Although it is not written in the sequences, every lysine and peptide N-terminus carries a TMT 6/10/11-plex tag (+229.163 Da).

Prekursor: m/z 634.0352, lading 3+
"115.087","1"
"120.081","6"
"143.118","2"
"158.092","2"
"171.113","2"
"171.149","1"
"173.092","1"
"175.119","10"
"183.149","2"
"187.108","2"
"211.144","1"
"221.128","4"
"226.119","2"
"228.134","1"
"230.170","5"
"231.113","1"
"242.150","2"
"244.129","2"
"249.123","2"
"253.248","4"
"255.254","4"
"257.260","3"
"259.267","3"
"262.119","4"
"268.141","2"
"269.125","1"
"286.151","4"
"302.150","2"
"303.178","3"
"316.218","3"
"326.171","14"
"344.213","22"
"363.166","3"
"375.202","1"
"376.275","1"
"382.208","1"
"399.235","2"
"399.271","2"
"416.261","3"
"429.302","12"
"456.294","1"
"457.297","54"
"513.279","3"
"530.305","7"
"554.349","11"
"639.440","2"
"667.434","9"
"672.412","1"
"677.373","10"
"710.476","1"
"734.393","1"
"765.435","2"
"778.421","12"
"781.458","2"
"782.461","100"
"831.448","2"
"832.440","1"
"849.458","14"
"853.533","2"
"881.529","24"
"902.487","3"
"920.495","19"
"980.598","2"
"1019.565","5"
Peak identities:
y1+ 175.119
y2+ 303.178
y3+ 416.261
y4+ 530.305
y5+ 677.373
y6+ 778.421
y7+ 849.458
y8+ 920.495
y9+ 1019.565
b1+ 344.213
b2+ 457.297
b3+ 554.349
b4+ 667.434
b5+ 782.461
b6+ 881.529
b7+ 980.598
y1-NH3+ 158.092
y2-NH3+ 286.151
y3-NH3+ 399.235
y4-NH3+ 513.279
y7-H2O+ 831.448
y8-H2O+ 902.487
b5-NH3+ 765.435
a1+ 316.218
a2+ 429.302
a4+ 639.440
a6+ 853.533
int. VA-CO 143.118
int. VA 171.113
int. AT 173.092
int. LP-CO 183.149
int. LP 211.144
int. TF-CO 221.128
int. AAT-H2O 226.119
int. NL 228.134
int. TF-H2O 231.113
int. LQ 242.150
int. AAT 244.129
int. TF 249.123
int. FN 262.119
int. PLD 326.171
int. TFN 363.166
int. FNL 375.202
immonium F 120.081
whole tag 230.170
Peptide: NLPLDVVAATFNLQR
Posterior probability: 99%
Alternatives: nothing close
Chemical formula: C83[13C]4H143N22[15N]O24 | Monoisotopic mass: 1899.0781 Da | Explained intensity: 92% | Cleavage: one end was not made by the enzyme

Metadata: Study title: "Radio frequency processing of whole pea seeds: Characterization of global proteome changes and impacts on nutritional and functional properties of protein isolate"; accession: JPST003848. Origin (species): Lathyrus oleraceus subsp. oleraceus. The sample: material: seed protein isolate. The proteins were cleaved with trypsin. These spectra were measured on Q Exactive.